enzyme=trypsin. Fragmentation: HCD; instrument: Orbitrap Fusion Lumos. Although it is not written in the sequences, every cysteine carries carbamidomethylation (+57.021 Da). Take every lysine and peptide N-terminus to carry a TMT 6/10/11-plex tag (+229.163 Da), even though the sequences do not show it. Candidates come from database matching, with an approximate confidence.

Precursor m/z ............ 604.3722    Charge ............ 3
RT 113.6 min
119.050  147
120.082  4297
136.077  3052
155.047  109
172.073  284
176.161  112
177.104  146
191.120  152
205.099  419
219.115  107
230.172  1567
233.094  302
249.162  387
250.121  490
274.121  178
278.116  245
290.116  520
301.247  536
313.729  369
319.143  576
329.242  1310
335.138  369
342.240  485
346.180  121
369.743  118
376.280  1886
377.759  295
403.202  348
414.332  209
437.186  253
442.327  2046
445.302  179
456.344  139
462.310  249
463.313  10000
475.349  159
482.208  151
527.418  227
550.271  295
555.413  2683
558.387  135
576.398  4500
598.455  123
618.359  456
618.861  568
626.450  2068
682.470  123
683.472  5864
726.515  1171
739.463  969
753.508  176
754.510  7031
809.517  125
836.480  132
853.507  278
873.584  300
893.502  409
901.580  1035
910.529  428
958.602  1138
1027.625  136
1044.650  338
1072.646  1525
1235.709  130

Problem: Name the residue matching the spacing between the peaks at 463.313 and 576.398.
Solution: The residue mass of leucine or isoleucine (L/I) is 113.084, which matches the gap of 113.085.

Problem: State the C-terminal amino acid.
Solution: Lysine (K)

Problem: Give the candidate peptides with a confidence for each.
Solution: VLLAGAFGNYISK
ID confidence: 0.99
Alternatives: nothing close

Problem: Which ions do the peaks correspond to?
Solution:
463.313 → y2
754.510 → b6
683.472 → b5
576.398 → y3
120.082 → imm F
136.077 → imm Y
555.413 → b3
626.450 → b4
442.327 → b2
376.280 → y1
230.172 → cleaved tag
1072.646 → b9
329.242 → b1
726.515 → a6
958.602 → b8
901.580 → b7
739.463 → y4
319.143 → FGN internal
301.247 → a1
250.121 → NY-CO internal
910.529 → y6
205.099 → FG internal
893.502 → y6-NH3
335.138 → GNY internal
1044.650 → a9
873.584 → a7
172.073 → GN internal
853.507 → y5
278.116 → NY internal
527.418 → a3
414.332 → a2
445.302 → y2-H2O
191.120 → AF-CO internal
482.208 → FGNY internal
177.104 → FG-CO internal
558.387 → y3-H2O
836.480 → y5-NH3
1235.709 → b10
598.455 → a4
219.115 → AF internal